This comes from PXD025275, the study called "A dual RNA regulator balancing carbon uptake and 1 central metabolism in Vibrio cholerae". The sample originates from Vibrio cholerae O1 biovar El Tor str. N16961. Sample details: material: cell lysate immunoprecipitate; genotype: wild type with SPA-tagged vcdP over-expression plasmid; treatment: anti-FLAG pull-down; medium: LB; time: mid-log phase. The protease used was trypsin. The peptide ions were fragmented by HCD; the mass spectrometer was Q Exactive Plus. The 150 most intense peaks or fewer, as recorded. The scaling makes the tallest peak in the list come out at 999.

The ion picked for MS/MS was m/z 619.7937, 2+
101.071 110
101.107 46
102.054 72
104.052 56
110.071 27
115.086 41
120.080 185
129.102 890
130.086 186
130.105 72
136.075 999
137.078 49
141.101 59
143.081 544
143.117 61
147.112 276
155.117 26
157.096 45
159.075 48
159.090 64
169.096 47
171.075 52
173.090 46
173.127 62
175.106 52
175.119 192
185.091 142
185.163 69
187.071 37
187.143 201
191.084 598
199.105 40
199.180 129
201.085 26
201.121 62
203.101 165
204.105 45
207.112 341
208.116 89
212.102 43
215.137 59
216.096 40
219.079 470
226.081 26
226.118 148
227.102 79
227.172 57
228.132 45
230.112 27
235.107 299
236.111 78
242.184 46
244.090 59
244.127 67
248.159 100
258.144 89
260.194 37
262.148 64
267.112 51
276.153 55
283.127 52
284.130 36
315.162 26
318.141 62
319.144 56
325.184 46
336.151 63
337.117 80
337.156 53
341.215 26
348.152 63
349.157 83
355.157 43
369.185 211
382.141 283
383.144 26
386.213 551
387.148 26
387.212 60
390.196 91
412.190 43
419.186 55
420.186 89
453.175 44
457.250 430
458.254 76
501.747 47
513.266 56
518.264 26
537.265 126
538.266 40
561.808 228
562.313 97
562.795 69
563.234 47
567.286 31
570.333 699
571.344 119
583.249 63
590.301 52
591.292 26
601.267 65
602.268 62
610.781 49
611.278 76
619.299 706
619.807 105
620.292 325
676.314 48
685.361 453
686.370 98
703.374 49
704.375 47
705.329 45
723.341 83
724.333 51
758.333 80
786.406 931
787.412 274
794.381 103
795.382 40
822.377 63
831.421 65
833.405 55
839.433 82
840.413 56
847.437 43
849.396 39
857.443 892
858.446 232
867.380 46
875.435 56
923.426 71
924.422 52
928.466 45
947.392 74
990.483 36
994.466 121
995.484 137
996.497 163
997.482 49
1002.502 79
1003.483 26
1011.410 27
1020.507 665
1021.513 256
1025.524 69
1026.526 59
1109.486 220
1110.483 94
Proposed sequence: SMYATDLAPNR - confident
Modifications: none
Theoretical neutral mass: 1237.5761 Da
Precursor error: -2.6 ppm
Share of listed intensity explained: 50%
Bond coverage: 8 of 10
From protein: VWFA domain-containing protein (VC_A0171, Q9KMZ5)
Species: Vibrio cholerae
Precursor neutral mass: 1237.573 Da
Annotation: 175.119 is y1 +R | 386.213 is y3 +PN | 457.250 is y4 +A | 570.333 is y5 +L | 685.361 is y6 +D | 786.406 is y7 +T | 857.443 is y8 +A | 1020.507 is y9 +Y | 219.079 is b2 +SM | 382.141 is b3 +Y | 453.175 is b4 +A | 369.185 is y3-NH3 | 839.433 is y8-H2O | 840.413 is y8-NH3 | 1002.502 is y9-H2O | 1003.483 is y9-NH3 | 501.747 is y9-H2O++ | 191.084 is a2 | 610.781 is prec-H2O++ | 611.278 is prec-NH3++ | 141.101 is int AP-CO | 169.096 is int AP | 173.090 is int AT | 207.112 is int YA-CO | 212.102 is int PN | 235.107 is int YA | 318.141 is int YAT-H2O | 336.151 is int YAT | 104.052 is M immonium | 136.075 is Y immonium | 137.078 is Y immonium M+1 | 208.116 is int YA-CO M+1 | 236.111 is int YA M+1 | 383.144 is b3 M+1 | 458.254 is y4 M+1 | 686.370 is y6 M+1 | 787.412 is y7 M+1 | 858.446 is y8 M+1 | 1021.513 is y9 M+1